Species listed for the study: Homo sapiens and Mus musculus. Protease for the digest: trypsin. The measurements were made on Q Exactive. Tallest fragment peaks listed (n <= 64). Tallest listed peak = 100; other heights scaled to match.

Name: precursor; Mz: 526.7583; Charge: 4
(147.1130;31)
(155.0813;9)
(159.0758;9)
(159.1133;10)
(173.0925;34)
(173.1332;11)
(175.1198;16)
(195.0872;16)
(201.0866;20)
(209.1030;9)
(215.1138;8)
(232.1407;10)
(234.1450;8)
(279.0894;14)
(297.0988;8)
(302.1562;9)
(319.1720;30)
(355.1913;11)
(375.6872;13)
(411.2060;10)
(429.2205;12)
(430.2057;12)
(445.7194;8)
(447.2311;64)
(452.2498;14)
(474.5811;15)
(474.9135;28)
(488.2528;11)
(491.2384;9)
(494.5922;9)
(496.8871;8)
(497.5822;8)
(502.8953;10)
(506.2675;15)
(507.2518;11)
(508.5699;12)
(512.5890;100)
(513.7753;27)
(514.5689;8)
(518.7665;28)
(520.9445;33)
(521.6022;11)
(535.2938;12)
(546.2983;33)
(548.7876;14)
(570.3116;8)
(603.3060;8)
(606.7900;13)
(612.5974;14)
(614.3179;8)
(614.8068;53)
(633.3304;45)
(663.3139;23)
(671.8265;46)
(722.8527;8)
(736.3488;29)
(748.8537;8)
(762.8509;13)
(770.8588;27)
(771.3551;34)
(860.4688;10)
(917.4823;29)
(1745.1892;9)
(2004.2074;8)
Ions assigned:
  175.1198 y1
  232.1407 y2
  319.1720 y3
  447.2311 y4
  546.2983 y5
  633.3304 y6
  513.7753 b9^2
  614.8068 b11^2
  671.8265 b12^2
  736.3488 b13^2
  491.2384 b13^3
  215.1138 y2-NH3
  429.2205 y4-H2O
  430.2057 y4-NH3
  663.3139 b12-NH3^2
  770.8588 b14-H2O^2
  771.3551 b14-NH3^2
First choice: KRRPSGSEQSDNESVQSGR, 99%
Modifications: none | Chemical formula: C81H138N32O34 | Error: -0.6 ppm | Matched intensity: 40% | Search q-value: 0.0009 | Source protein: RNA polymerase-associated protein CTR9 homolog (CTR9, Q6PD62) | Location: 1093-1111 | Organism: Homo sapiens | Precursor neutral mass: 2103.004 Da | Order not fixed by the main ion series: K1-Q9, S10-D11